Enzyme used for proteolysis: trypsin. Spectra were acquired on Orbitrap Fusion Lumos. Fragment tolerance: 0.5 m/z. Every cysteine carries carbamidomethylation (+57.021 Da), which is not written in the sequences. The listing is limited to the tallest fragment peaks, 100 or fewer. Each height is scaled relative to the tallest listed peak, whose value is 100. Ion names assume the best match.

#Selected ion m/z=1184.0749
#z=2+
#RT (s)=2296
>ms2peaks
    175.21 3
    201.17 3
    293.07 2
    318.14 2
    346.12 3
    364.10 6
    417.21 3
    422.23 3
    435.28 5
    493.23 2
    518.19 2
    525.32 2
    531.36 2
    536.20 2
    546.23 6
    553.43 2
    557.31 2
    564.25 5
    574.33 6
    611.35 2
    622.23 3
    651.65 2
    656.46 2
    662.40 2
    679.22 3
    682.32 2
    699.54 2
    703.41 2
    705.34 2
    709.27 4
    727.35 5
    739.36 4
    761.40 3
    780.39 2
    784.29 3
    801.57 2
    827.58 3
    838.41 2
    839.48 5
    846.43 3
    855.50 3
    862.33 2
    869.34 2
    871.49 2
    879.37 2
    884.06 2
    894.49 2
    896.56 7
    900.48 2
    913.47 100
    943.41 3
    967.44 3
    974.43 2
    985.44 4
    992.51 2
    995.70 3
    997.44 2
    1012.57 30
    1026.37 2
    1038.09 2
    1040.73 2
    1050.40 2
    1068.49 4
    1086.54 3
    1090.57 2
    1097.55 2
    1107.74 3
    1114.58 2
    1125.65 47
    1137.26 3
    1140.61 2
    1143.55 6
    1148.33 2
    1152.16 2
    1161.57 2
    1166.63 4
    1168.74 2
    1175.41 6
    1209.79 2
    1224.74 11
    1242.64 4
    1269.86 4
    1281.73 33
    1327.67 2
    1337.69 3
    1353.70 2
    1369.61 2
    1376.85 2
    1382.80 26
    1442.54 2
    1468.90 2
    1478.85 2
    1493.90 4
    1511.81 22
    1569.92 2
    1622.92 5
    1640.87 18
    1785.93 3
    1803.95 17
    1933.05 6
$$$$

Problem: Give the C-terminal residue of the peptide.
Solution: R (arginine).

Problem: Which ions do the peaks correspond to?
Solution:
y1: 175.21
y5: 574.33
y6: 703.41
y8: 913.47
y9: 1012.57
y10: 1125.65
y11: 1224.74
y12: 1281.73
y13: 1382.80
y14: 1511.81
y15: 1640.87
y16: 1803.95
y17: 1933.05
b2: 201.17
b3: 364.10
b4: 435.28
b5: 564.25
b6: 727.35
b8: 985.44
b9: 1086.54
b10: 1143.55
b11: 1242.64
y5-NH3: 557.31
y8-NH3: 896.56
y10-H2O: 1107.74
y14-H2O: 1493.90
y15-H2O: 1622.92
y16-H2O: 1785.93
b3-H2O: 346.12
b4-H2O: 417.21
b5-H2O: 546.23
b6-H2O: 709.27
b7-H2O: 838.41
b8-H2O: 967.44
b9-H2O: 1068.49
b12-H2O: 1337.69
a5: 536.20
a12: 1327.67

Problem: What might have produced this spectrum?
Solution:
  EAYAEYEETGVLVPLENAVDR, 0.99

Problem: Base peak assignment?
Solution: Peak at m/z 913.47, assigned y8: the last 8 residues (PLENAVDR), charge 1+.